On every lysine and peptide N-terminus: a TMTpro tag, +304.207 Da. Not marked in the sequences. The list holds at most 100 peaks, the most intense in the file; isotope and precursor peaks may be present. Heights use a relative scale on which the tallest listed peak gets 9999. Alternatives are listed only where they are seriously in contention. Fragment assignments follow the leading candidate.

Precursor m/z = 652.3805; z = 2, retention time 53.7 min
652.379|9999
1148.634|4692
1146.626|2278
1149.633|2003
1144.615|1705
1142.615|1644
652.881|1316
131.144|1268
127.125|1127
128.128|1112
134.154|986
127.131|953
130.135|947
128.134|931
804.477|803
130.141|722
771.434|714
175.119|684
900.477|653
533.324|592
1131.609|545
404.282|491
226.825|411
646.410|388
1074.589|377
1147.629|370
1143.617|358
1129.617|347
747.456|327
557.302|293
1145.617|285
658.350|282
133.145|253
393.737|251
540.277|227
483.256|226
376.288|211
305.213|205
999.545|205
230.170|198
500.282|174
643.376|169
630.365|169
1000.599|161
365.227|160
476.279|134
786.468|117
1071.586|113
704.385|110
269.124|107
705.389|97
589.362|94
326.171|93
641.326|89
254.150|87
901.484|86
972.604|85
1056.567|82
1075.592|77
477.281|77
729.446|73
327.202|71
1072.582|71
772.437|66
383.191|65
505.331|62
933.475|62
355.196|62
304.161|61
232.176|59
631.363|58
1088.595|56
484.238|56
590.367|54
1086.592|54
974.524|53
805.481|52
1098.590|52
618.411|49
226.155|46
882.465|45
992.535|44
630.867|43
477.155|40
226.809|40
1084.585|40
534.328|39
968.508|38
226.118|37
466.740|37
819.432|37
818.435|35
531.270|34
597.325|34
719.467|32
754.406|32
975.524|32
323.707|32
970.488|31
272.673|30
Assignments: 175.119 -> y1, 304.161 -> y2, 500.282 -> y4, 557.302 -> y5, 658.350 -> y6, 771.434 -> y7, 900.477 -> y8, 404.282 -> b1, 533.324 -> b2, 646.410 -> b3, 747.456 -> b4, 804.477 -> b5, 1000.599 -> b7, 483.256 -> y4-NH3, 540.277 -> y5-NH3, 641.326 -> y6-NH3, 754.406 -> y7-NH3, 882.465 -> y8-H2O, 729.446 -> b4-H2O, 786.468 -> b5-H2O, 376.288 -> a1, 505.331 -> a2, 618.411 -> a3, 972.604 -> a7, 643.376 -> parent-H2O++, 652.379 -> parent++, 254.150 -> int. GPV, 326.171 -> int. PVE, 355.196 -> int. TGPV, 383.191 -> int. GPVE, 305.213 -> intact tag, 127.125 -> reporter, 127.131 -> reporter, 128.128 -> reporter, 128.134 -> reporter, 130.135 -> reporter, 130.141 -> reporter, 131.144 -> reporter, 133.145 -> reporter, 134.154 -> reporter, 534.328 -> b2 iso1, 652.881 -> parent++ iso1, 772.437 -> y7 iso1, 805.481 -> b5 iso1, 901.484 -> y8 iso1
First choice: VEITGPVER (secure, 99%)
Theoretical neutral mass: 1302.7468 Da | Error: -0.3 ppm | Neutral mass: 1302.746 Da

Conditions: Digestion protease: trypsin. Data acquired on Orbitrap Fusion Lumos.